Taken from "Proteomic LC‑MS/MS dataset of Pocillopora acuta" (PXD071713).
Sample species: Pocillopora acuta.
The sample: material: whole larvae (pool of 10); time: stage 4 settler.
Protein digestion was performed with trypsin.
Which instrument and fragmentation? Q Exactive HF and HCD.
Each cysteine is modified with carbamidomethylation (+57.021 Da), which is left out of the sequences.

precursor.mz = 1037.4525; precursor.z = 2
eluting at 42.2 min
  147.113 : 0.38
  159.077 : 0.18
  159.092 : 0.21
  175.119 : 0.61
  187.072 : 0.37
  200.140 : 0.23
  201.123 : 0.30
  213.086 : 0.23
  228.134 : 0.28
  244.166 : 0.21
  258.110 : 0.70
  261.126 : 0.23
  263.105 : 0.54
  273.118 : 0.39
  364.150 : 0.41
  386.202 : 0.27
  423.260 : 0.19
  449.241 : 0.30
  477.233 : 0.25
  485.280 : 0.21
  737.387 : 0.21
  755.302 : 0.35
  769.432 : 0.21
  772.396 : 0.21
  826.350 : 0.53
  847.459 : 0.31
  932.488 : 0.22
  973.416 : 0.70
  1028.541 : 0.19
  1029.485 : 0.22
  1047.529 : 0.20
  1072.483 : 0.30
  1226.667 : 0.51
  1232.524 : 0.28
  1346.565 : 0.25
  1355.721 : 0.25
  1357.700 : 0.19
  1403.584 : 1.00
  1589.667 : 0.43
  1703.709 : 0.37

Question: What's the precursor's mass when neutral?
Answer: The neutral mass is 2072.890 Da, from (m/z − 1.00728) × 2.

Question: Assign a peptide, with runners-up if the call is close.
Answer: DAALNWGNCVFASCAFDR (0.99)

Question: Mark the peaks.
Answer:
159.077,a2
159.092,Imm-W
175.119,y1
187.072,b2
200.140,int(LN-CO)
228.134,int(LN)
258.110,b3
263.105,int(FD)
273.118,y2-NH3
826.350,y7
973.416,y8
1072.483,y9
1232.524,y10
1346.565,y11
1403.584,y12
1589.667,y13
1703.709,y14

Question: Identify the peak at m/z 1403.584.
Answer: m/z 1403.584 represents y12, namely the last 12 residues (GNCVFASCAFDR), charge 1+.

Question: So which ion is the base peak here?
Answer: m/z 1403.584 is identified as y12, representing the last 12 residues (GNCVFASCAFDR), charge 1+.

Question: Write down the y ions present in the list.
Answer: y1, y7, y8, y9, y10, y11, y12, y13 and y14.